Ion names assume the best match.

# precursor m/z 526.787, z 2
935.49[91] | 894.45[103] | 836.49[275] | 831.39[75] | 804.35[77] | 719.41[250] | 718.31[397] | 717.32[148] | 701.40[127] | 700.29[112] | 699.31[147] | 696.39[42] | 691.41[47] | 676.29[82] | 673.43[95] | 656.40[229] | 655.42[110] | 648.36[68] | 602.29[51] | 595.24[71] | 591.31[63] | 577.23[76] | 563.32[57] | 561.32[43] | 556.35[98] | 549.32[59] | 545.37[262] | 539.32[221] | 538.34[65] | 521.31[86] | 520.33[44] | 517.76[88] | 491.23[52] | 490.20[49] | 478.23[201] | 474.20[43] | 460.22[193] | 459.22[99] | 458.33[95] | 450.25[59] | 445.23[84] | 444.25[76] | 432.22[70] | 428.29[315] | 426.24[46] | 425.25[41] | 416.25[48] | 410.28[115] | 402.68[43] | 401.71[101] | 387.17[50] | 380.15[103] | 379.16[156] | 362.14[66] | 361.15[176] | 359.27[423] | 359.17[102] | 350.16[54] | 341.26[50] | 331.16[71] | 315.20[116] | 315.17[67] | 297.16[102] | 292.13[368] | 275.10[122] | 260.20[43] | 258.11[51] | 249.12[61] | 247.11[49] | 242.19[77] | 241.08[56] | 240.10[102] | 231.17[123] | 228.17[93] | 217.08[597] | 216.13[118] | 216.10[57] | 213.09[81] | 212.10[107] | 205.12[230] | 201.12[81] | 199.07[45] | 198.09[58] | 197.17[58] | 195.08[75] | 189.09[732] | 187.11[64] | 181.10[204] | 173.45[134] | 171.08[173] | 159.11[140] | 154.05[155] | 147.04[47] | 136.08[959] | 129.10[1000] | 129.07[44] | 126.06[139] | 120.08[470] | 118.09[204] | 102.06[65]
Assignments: 118.09 y1; 231.17 y2; 359.27 y3; 458.33 y4; 545.37 y5; 673.43 y6; 836.49 y7; 217.08 b2; 380.15 b3; 595.24 b5; 935.49 b8; 341.26 y3-H2O; 655.42 y6-H2O; 656.40 y6-NH3; 199.07 b2-H2O; 362.14 b3-H2O; 490.20 b4-H2O; 577.23 b5-H2O; 676.29 b6-H2O; 189.09 a2; 297.16 internal-QSV-H2O; 315.17 internal-QSV; 315.20 internal-SVK; 361.15 internal-YQS-H2O; 379.16 internal-YQS; 428.29 internal-SVKL; 478.23 internal-YQSV; 102.06 Imm-E; 136.08 Imm-Y
First choice: SEYQSVKLV 99%
Calculated monoisotopic mass: 1051.5550 Da
Intensity explained: 42%
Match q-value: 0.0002
Species: Homo sapiens
Neutral mass: 1051.559 Da
Order taken from the database: S1-E2

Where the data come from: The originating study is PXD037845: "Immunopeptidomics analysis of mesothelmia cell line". The specimen is from Homo sapiens. The peptides under study were measured in the absence of a protease digestion step. Analysis was carried out on Orbitrap Fusion.